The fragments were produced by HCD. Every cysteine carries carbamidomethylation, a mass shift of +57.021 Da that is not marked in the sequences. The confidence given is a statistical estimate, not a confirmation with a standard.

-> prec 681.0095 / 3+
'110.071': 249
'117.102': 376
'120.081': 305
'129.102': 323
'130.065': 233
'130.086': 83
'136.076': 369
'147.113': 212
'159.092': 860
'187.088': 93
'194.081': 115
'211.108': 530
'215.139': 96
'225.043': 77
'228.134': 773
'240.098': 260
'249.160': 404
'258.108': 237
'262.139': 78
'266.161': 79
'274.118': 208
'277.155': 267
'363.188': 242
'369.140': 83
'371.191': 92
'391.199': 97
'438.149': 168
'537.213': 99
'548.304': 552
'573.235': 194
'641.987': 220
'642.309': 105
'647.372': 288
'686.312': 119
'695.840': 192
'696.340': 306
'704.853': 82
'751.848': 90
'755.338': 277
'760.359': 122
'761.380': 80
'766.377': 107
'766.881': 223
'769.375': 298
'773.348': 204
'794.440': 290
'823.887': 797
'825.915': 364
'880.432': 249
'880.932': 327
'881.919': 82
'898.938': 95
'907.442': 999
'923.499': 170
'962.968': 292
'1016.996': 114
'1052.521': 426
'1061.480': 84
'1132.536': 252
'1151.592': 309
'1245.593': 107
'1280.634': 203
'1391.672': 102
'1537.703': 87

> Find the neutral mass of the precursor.
The m/z less the proton mass (1.00728), all multiplied by 3, is 2040.007 Da.

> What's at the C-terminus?
Aspartate, i.e. D.

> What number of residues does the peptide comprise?
Its length is 17 residues.

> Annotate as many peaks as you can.
120.081: immonium F
136.076: immonium Y
211.108: b2-NH3
228.134: b2
240.098: internal EQ-H2O
249.160: internal YL-CO
258.108: internal EQ
277.155: internal YL
363.188: y3
371.191: internal LEQ
391.199: b3
548.304: y5
647.372: y6
695.840: y12-H2O^2
696.340: y12-NH3^2
704.853: y12^2
760.359: y13-H2O^2
761.380: b6
769.375: y13^2
794.440: y7
825.915: y14^2
898.938: y15-NH3^2
907.442: y15^2
962.968: y16-NH3^2
1052.521: y9
1151.592: y10
1280.634: y11
1391.672: y12-NH3

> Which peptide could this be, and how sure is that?
* VQYLEQEVEEFVGKKTD (almost certain, 99%)

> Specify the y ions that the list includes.
y3, y5, y6, y7, y9, y10, y11, y12, y13, y14 and y15.